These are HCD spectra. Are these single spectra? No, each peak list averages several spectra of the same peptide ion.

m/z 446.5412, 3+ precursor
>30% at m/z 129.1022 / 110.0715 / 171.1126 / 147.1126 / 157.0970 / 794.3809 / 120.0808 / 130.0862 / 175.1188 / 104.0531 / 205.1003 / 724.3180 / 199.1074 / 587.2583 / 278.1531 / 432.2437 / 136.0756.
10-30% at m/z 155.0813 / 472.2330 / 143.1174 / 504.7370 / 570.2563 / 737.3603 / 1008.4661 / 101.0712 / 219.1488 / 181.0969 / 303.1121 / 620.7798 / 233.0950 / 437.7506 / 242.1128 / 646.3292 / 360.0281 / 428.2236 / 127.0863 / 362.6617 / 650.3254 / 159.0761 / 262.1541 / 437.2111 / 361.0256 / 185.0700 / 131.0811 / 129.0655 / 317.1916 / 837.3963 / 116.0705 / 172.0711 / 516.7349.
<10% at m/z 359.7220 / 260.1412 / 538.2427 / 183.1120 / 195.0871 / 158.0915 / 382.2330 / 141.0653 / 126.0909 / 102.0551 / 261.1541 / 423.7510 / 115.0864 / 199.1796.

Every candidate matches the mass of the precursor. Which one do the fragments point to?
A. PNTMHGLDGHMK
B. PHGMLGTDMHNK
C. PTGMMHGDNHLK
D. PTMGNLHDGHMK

Choice D, PTMGNLHDGHMK.

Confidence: confident, 99%
What each peak is: 129.1022: y1-H2O, 110.0715: imm. H, 171.1126: a2, 147.1126: y1, 130.0862: y1-NH3, 104.0531: imm. M, 205.1003: int(TM-CO), 724.3180: y6, 199.1074: b2, 587.2583: y5, 278.1531: y2, 472.2330: y4, 504.7370: y9++, 570.2563: y10++, 1008.4661: y9, 181.0969: b2-H2O, 303.1121: int(MGN), 620.7798: y11++, 233.0950: int(TM), 362.6617: y6++, 837.3963: y7, 172.0711: int(GN), 260.1412: y2-H2O, 195.0871: int(GH)